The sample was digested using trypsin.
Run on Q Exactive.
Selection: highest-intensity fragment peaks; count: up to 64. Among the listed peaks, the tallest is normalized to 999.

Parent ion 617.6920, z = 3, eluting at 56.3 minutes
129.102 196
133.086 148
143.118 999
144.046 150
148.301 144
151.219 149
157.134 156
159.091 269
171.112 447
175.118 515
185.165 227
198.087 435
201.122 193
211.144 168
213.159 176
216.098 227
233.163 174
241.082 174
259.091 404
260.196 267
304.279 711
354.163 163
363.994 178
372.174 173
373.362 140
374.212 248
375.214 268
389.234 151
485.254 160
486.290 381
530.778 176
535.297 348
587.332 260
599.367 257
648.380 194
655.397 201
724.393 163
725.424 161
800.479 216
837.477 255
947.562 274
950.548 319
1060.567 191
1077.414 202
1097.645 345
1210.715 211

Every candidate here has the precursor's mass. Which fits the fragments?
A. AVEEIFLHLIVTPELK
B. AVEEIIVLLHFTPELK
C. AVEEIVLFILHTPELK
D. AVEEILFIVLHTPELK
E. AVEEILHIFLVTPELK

C
Per candidate, the matched b and y ions number 6 for A, 7 for B, 11 for C, 8 for D and 6 for E.

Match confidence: very high, 99%
Assignments:
| m/z | ion |
|---|---|
| 129.102 | y1-H2O |
| 143.118 | a2 |
| 171.112 | b2 |
| 260.196 | y2 |
| 354.163 | internal-EEI-H2O |
| 372.174 | internal-EEI |
| 389.234 | y3 |
| 486.290 | y4 |
| 587.332 | y5 |
| 655.397 | y11++ |
| 724.393 | y6 |
| 837.477 | y7 |
| 950.548 | y8 |
| 1097.645 | y9 |
| 1210.715 | y10 |